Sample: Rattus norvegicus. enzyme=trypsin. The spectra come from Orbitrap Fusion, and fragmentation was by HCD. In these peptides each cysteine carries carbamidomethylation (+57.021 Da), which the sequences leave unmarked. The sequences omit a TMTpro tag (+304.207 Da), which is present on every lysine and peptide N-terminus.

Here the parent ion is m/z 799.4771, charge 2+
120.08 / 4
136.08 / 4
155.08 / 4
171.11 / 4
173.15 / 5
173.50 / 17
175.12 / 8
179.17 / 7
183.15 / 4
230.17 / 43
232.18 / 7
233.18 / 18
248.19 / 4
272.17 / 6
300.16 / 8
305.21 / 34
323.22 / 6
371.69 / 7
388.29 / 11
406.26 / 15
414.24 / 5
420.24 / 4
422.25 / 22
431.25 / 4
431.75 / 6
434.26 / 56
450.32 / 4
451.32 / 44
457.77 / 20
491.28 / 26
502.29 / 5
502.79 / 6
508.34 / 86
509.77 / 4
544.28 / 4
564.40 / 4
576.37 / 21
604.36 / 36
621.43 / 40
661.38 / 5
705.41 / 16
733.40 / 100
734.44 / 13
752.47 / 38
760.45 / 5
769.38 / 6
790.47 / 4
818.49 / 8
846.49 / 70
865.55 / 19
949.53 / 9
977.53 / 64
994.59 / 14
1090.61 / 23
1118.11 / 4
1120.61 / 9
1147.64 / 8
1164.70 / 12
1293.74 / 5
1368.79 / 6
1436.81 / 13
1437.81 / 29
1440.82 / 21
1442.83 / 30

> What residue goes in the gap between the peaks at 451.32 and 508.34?
Measured gap 57.02 versus residue mass 57.02: a match to glycine (G).

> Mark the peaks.
- y1+, 451.32
- y2+, 508.34
- y3+, 621.43
- y4+, 752.47
- y5+, 865.55
- y6+, 994.59
- y8+, 1164.70
- b1+, 434.26
- b2+, 491.28
- b3+, 604.36
- b4+, 733.40
- b5+, 846.49
- b6+, 977.53
- b7+, 1090.61
- b8+, 1147.64
- a1+, 406.26
- a3+, 576.37
- a4+, 705.41
- a5+, 818.49
- a6+, 949.53
- precursor-H2O++, 790.47
- GL internal, 171.11
- GLE internal, 300.16
- tag ion, 305.21

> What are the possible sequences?
EGLEIMIGK
Probability correct: 99%

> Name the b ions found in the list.
b1, b2, b3, b4, b5, b6, b7 and b8.

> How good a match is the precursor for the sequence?
From the calculated m/z, 799.4776, an error of -0.6 ppm follows.

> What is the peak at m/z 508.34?
It is y2+ at m/z 508.34: the last 2 residues (GK), charge 1+.